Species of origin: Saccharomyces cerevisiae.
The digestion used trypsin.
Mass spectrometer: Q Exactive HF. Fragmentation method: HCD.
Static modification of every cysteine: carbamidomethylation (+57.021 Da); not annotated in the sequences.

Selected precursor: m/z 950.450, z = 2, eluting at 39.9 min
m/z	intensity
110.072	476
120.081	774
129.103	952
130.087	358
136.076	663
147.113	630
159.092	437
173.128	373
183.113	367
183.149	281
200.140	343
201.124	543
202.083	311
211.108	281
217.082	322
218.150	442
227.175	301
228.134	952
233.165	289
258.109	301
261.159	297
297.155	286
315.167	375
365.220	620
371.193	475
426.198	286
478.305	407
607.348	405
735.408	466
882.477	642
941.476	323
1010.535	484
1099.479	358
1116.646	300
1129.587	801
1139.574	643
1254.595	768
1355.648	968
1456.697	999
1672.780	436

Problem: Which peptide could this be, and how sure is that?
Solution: INSETTDEQFQELFAK, 99%

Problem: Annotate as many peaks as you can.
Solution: 120.081 -> imm(F); 129.103 -> y1-H2O; 130.087 -> y1-NH3; 147.113 -> y1; 200.140 -> a2; 201.124 -> y2-NH3; 202.083 -> int. NS; 211.108 -> b2-NH3; 217.082 -> int. SE; 218.150 -> y2; 228.134 -> b2; 233.165 -> int. LF-CO; 258.109 -> int. EQ; 261.159 -> int. LF; 297.155 -> b3-H2O; 315.167 -> b3; 365.220 -> y3; 371.193 -> int. QEL; 426.198 -> b4-H2O; 478.305 -> y4; 607.348 -> y5; 735.408 -> y6; 882.477 -> y7; 1010.535 -> y8; 1139.574 -> y9; 1254.595 -> y10; 1355.648 -> y11; 1456.697 -> y12; 1672.780 -> y14

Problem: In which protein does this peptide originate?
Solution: Polyadenylate-binding protein, cytoplasmic and nuclear (PAB1, P04147), residues 226 to 241.

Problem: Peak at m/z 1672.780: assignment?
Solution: The ion observed at m/z 1672.780 is y14. It represents the last 14 residues (SETTDEQFQELFAK), charge 1+.

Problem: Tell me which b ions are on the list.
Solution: b2 and b3.

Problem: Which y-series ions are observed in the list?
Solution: y1, y2, y3, y4, y5, y6, y7, y8, y9, y10, y11, y12 and y14.